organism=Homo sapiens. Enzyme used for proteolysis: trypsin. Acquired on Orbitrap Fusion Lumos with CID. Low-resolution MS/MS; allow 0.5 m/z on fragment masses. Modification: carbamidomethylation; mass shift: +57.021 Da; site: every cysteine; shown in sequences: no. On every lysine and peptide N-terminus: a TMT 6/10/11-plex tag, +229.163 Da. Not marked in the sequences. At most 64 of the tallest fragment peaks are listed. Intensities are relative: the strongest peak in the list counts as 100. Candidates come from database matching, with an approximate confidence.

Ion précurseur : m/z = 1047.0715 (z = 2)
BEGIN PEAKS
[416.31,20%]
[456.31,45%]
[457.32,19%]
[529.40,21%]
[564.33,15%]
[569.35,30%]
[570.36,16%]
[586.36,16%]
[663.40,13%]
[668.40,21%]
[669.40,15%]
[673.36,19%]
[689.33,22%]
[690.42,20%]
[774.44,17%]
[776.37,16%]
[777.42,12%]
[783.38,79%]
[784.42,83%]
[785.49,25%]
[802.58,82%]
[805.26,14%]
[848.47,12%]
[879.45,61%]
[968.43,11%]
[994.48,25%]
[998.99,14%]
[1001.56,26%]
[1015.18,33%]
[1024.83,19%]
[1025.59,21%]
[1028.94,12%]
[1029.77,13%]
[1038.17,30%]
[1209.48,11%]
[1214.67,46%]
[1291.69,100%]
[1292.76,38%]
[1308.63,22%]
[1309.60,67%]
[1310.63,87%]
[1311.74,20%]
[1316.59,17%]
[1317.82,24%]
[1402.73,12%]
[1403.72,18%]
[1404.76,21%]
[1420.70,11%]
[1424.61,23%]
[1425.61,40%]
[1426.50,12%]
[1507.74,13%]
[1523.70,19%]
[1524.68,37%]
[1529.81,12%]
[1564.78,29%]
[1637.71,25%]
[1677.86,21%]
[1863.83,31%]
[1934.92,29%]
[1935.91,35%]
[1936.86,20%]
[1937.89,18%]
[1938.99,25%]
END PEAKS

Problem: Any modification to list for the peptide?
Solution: None.

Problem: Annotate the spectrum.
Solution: 564.33 (y3) | 663.40 (y4) | 879.45 (y6) | 994.48 (y7) | 1291.69 (y10) | 1420.70 (y11) | 1507.74 (y12) | 1564.78 (y13) | 783.38 (y13++) | 1677.86 (y14) | 416.31 (b2) | 529.40 (b3) | 586.36 (b4) | 673.36 (b5) | 802.58 (b6) | 1214.67 (b10) | 1529.81 (b13) | 1403.72 (y11-NH3) | 784.42 (b6-H2O) | 968.43 (b8-H2O) | 774.44 (a6 or y5-H2O) | 1402.73 (y11-H2O or a12) | 1038.17 (precursor-H2O++) | 785.49 (b6-H2O 13C) | 1292.76 (y10 13C)

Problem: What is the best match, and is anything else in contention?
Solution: SVLGSEPSLDSEVTSK (high)

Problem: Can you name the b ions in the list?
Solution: b2, b3, b4, b5, b6, b10 and b13.